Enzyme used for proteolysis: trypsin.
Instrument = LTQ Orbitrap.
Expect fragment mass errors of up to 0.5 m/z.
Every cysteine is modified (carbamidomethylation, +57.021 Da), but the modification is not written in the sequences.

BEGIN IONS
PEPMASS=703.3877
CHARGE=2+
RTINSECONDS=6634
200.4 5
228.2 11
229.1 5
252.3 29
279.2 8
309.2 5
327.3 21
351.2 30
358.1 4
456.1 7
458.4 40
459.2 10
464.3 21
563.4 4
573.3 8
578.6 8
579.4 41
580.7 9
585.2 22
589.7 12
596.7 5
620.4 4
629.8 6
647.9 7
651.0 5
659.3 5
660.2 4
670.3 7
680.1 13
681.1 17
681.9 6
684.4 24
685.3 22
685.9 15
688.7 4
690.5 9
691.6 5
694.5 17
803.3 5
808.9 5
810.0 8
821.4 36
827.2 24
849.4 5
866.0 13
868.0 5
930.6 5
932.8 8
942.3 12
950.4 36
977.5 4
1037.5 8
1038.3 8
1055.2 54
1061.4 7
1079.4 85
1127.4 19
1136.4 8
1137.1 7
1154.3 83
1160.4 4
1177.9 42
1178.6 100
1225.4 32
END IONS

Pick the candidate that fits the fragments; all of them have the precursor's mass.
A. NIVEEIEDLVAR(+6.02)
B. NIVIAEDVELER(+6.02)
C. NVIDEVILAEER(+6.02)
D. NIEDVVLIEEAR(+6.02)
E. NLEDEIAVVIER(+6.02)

Select A (NIVEEIEDLVAR(+6.02)). The counts of b and y ions that match are 18 for A, 7 for B, 5 for C, 7 for D and 4 for E.

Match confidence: 0.99
Fragment matches: y2 at 252.3 | y3 at 351.2 | y4 at 464.3 | y5 at 579.4 | y7 at 821.4 | y8 at 950.4 | y9 at 1079.4 | y10 at 1178.6 | y10++ at 589.7 | b2 at 228.2 | b3 at 327.3 | b4 at 456.1 | b5 at 585.2 | b7 at 827.2 | b8 at 942.3 | b9 at 1055.2 | b10 at 1154.3 | b11 at 1225.4 | y7-H2O at 803.3 | y9-H2O at 1061.4 | y10-H2O at 1160.4 | y10-H2O++ at 580.7 | b3-H2O at 309.2 | b9-H2O at 1037.5 | b10-H2O at 1136.4 | a6 at 670.3 | parent-H2O++ at 694.5